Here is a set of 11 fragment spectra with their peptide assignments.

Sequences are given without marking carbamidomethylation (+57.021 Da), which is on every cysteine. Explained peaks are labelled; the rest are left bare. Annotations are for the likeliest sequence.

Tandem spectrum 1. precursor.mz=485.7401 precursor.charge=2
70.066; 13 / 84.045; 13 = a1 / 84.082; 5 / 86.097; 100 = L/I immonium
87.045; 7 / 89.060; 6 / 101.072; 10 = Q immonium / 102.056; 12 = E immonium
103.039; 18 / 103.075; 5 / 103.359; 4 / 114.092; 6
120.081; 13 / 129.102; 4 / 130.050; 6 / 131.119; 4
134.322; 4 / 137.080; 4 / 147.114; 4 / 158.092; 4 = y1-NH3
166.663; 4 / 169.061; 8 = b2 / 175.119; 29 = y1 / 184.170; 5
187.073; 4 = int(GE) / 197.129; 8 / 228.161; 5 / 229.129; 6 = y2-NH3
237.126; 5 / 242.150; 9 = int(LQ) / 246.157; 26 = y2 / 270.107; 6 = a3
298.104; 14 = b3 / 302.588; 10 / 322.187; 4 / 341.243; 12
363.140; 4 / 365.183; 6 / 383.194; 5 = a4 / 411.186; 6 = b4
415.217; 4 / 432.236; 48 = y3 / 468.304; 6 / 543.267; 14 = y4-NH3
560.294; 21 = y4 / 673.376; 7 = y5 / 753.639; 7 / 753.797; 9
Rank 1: (-17.03)-QGELQWAR, 99%
Elemental formula: C43H63N13O13
Order taken from the database: Q1-G2

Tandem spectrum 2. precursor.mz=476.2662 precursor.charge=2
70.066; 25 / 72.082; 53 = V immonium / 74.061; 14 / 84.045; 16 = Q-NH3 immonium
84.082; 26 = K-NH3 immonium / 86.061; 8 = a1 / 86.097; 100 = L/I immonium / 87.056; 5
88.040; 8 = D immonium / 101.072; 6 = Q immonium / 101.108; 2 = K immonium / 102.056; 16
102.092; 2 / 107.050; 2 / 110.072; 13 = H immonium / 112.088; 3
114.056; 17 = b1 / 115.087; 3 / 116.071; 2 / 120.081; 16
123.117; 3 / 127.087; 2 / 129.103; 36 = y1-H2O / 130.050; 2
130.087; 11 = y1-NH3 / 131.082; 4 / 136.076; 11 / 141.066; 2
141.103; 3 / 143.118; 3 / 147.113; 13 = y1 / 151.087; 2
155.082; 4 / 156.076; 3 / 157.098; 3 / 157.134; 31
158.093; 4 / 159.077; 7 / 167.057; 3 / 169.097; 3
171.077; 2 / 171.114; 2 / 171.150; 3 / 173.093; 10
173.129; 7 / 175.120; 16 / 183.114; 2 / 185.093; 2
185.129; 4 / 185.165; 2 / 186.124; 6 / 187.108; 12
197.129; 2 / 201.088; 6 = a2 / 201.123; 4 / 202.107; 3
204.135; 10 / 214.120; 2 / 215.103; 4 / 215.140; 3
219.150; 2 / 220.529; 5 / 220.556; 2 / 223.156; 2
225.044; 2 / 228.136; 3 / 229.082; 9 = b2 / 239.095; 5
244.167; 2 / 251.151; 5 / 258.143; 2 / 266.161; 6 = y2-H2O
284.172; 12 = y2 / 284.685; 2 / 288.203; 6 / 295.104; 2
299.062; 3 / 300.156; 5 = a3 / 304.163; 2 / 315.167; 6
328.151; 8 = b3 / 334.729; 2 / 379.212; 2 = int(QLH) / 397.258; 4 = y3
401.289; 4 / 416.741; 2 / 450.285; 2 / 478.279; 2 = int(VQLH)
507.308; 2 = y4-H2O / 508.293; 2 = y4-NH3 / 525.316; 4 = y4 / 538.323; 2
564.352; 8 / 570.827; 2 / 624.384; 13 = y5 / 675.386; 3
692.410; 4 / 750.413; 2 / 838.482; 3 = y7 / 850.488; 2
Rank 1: (+42.01)-ADVVQLHK, 99%
Elemental formula: C42H70N12O13
Order taken from the database: none

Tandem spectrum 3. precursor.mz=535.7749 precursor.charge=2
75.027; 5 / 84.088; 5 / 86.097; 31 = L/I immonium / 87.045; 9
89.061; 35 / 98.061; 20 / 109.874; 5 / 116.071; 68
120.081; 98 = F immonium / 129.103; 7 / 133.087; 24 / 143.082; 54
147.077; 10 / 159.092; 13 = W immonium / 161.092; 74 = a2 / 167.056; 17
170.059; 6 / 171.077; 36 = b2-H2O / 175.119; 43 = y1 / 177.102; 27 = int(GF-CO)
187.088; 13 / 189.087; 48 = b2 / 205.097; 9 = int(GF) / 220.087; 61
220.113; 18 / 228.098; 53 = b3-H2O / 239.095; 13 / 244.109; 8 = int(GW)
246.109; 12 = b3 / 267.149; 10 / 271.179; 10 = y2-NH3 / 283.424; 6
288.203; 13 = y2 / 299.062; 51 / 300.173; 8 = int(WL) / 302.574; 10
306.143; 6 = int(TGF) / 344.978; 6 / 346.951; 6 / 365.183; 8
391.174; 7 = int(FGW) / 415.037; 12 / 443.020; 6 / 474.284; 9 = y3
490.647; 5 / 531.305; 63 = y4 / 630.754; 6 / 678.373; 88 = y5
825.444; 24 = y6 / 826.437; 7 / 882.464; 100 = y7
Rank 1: STGFFGWLR, 99%
Elemental formula: C52H71N13O12
Order taken from the database: S1-T2

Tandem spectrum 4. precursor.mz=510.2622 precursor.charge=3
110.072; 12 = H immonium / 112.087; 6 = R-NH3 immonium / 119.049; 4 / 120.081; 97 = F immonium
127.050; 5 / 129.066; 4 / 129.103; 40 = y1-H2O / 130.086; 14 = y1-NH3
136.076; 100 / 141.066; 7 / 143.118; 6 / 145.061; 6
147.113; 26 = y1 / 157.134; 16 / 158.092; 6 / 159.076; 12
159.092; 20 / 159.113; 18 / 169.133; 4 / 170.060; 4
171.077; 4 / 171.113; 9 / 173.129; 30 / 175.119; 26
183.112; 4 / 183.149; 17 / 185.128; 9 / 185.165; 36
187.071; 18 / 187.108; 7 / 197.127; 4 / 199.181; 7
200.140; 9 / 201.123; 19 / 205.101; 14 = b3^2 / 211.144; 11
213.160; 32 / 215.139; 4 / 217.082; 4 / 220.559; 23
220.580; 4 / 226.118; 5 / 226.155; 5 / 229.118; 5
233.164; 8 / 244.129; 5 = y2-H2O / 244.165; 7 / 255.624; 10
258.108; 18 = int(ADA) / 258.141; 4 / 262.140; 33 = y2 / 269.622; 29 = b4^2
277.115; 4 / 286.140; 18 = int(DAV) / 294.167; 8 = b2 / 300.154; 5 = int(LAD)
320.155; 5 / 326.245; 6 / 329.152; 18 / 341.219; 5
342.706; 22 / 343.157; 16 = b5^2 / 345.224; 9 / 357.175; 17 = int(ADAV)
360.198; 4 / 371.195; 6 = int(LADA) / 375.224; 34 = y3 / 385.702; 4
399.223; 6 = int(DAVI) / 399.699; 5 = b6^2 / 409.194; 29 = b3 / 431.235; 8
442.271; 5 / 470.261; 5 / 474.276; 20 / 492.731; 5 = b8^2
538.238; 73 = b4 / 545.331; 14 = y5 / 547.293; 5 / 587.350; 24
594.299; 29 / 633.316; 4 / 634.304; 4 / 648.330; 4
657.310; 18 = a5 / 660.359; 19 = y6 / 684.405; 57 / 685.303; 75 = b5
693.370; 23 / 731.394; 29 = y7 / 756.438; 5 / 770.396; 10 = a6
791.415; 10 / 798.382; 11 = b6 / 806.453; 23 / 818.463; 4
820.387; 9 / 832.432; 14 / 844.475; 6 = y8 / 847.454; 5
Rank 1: RHDEFLADAVIDK, 99%
Elemental formula: C67H105N19O22
Order taken from the database: R1-H2, A9-V10

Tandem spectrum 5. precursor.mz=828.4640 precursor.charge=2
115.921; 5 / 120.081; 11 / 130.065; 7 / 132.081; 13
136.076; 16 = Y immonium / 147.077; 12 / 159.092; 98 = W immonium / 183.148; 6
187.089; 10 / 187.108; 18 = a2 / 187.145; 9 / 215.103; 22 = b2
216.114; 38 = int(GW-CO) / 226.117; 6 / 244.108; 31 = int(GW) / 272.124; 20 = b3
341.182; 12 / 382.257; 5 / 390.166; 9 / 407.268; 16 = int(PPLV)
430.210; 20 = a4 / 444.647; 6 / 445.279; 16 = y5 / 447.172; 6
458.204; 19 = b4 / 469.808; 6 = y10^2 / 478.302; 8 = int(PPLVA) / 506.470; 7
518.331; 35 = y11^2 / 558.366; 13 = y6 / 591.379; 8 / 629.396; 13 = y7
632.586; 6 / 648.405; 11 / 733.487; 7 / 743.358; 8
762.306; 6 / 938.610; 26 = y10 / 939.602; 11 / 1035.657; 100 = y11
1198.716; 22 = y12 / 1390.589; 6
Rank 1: DVGWYPPLVALGLGAK, 99%
Elemental formula: C80H122N18O20
Order taken from the database: D1-V2, P7-V9, G12-K16

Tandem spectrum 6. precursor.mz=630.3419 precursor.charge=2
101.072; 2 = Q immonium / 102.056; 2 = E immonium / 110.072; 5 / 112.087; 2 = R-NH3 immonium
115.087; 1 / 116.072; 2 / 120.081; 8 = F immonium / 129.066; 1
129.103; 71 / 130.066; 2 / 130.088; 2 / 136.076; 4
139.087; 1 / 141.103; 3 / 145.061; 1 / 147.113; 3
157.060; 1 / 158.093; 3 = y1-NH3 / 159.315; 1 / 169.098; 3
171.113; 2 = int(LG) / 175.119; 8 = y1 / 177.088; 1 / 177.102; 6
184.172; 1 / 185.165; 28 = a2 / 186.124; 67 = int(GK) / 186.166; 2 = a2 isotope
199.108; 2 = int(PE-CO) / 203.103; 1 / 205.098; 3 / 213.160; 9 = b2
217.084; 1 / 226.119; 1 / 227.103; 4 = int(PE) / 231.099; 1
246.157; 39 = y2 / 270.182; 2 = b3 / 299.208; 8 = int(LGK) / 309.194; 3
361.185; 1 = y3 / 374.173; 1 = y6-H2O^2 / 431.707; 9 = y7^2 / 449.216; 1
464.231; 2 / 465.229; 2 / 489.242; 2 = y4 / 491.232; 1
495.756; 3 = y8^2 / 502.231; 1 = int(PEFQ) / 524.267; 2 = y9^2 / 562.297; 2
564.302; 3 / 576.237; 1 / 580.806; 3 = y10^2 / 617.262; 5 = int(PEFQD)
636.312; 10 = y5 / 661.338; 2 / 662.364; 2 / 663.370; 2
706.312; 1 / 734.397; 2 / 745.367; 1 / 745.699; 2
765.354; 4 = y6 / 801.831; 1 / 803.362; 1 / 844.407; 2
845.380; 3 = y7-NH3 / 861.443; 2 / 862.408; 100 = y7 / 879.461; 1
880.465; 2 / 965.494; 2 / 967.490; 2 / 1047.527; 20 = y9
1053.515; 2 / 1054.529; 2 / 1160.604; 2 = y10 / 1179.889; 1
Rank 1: VLGKPEFQDAR, 99%
Elemental formula: C56H90N16O17
Order taken from the database: none

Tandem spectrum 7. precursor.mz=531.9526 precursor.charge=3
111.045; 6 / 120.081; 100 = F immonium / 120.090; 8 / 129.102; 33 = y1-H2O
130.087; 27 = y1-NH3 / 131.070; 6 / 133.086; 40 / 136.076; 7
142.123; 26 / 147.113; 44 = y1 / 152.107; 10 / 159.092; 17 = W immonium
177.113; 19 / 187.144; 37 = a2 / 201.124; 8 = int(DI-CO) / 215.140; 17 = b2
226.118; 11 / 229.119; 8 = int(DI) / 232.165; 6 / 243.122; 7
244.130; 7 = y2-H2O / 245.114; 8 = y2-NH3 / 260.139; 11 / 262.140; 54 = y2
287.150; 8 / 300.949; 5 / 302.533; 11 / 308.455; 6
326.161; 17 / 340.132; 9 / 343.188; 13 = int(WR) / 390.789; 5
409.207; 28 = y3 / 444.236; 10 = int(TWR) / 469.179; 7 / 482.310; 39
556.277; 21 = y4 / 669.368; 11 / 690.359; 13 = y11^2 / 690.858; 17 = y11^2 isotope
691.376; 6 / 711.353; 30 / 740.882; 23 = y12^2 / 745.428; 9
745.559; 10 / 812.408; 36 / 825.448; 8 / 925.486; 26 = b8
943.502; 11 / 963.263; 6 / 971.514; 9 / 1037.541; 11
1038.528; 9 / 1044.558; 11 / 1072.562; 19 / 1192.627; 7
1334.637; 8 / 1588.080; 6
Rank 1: ITWRPGVDIFFDK, 99%
Elemental formula: C77H112N18O19
Order taken from the database: W3-D8

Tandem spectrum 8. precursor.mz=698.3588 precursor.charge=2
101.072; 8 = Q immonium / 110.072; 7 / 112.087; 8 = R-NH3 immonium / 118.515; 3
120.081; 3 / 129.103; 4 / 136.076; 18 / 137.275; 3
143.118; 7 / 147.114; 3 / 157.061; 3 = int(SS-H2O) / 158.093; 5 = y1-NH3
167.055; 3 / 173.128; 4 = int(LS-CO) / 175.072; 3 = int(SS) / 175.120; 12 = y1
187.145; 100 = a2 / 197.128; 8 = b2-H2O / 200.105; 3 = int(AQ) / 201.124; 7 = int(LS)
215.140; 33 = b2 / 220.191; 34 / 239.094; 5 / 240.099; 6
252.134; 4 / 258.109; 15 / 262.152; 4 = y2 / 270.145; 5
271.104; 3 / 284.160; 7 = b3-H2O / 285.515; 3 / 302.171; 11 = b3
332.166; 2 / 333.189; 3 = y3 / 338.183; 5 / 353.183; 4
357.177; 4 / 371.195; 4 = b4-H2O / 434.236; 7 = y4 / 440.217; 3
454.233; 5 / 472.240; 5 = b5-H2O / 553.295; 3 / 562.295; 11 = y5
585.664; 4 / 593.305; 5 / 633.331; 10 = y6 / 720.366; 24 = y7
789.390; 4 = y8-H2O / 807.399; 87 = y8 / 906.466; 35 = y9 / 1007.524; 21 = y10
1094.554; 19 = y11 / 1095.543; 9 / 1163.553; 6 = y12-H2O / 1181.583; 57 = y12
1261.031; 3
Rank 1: TLSSTVSSAQTASR, 99%
Elemental formula: C55H98N18O24
Order taken from the database: T1-L2

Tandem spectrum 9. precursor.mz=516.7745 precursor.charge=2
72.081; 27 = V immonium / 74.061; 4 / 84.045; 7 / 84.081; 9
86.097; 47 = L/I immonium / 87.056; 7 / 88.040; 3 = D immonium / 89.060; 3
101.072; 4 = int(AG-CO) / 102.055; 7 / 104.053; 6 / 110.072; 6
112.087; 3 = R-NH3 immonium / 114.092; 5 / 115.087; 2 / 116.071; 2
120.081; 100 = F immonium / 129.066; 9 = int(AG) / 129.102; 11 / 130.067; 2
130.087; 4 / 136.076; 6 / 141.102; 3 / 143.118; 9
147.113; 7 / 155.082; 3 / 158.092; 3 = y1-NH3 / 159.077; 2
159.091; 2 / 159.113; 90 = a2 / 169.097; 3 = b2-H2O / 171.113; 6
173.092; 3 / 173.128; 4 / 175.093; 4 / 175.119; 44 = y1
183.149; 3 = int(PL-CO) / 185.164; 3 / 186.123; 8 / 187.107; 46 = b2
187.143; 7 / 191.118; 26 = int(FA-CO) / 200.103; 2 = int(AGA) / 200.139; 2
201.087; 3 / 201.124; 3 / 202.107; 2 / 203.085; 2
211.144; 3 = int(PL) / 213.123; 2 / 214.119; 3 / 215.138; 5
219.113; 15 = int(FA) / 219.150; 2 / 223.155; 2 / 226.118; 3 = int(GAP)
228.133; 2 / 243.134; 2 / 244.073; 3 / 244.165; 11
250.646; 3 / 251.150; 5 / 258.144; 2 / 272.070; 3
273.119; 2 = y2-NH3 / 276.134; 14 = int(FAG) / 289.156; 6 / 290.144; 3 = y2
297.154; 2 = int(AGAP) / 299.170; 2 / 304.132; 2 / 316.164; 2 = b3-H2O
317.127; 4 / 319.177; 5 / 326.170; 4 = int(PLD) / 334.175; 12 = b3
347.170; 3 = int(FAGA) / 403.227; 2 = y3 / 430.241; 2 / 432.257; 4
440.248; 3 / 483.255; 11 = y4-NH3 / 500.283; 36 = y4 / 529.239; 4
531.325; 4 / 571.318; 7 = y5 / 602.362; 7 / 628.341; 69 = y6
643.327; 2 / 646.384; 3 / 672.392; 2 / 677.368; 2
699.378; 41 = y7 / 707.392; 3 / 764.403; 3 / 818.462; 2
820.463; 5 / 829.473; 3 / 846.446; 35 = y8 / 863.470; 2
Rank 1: SVFAGAPLDR, 90%
Elemental formula: C46H73N13O14
Order taken from the database: S1-V2

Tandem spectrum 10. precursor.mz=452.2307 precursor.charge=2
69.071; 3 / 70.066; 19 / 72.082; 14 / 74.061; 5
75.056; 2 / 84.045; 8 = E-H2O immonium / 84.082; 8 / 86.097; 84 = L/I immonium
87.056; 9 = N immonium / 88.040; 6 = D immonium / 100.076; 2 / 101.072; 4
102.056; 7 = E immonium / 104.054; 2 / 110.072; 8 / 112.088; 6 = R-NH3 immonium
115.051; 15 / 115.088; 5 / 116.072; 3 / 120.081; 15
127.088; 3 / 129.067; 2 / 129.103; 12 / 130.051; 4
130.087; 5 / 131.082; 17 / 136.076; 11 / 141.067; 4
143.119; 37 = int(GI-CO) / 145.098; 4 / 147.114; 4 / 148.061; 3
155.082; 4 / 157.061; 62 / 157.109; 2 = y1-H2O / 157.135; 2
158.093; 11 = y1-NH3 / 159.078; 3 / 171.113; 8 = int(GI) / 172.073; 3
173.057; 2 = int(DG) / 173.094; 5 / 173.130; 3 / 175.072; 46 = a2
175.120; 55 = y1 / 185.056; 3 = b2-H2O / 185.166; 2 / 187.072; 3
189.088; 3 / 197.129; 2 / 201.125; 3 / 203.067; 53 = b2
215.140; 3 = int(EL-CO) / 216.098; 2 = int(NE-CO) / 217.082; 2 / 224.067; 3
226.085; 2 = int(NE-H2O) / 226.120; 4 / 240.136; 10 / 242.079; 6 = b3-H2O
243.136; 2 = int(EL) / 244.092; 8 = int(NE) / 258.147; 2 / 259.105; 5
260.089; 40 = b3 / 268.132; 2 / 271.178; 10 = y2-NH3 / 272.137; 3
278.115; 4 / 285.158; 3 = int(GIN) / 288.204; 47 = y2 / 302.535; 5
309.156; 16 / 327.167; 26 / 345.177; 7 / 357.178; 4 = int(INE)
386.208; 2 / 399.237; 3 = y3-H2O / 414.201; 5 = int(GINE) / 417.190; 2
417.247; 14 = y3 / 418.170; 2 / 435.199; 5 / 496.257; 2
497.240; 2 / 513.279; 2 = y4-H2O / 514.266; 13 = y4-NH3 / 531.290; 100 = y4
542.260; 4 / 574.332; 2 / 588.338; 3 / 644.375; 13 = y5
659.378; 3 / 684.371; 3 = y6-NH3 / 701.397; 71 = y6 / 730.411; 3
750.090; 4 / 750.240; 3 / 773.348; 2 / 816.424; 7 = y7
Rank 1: SDGINELR, 99%
Elemental formula: C36H62N12O15
Order taken from the database: none

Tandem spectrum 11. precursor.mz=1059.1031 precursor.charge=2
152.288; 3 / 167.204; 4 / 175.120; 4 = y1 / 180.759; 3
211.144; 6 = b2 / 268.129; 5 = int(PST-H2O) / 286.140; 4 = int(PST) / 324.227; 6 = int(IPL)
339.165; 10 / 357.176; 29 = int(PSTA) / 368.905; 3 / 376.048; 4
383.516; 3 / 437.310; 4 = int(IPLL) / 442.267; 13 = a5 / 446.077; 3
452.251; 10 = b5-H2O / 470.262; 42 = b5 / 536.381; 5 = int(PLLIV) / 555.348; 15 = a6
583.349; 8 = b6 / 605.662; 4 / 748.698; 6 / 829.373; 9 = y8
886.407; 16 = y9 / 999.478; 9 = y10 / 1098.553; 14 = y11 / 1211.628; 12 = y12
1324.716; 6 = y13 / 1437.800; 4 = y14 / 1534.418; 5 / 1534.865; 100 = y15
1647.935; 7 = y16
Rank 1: IPSTAIPLLIVIGPNGEEAGR, 99%
Elemental formula: C95H161N25O29
Order taken from the database: I1-P2, S3-A5, P14-G20

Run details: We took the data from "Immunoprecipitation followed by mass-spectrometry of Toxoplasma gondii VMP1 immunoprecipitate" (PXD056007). organism=Toxoplasma gondii RH. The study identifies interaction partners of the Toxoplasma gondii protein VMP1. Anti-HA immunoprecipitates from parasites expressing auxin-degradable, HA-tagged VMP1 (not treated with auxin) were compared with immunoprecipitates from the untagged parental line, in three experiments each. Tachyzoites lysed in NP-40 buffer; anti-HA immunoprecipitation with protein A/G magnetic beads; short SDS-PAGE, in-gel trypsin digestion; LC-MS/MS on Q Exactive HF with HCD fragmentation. Experimental condition: strain: RH TIR1; material: tachyzoites grown in human foreskin fibroblasts; genotype: VMP1 auxin-inducible degron, HA-tagged; treatment: no auxin (IAA); time: 48 h post-infection; extract: anti-HA immunoprecipitate. The protease here was trypsin. Spectra from Q Exactive HF, fragmentation method HCD.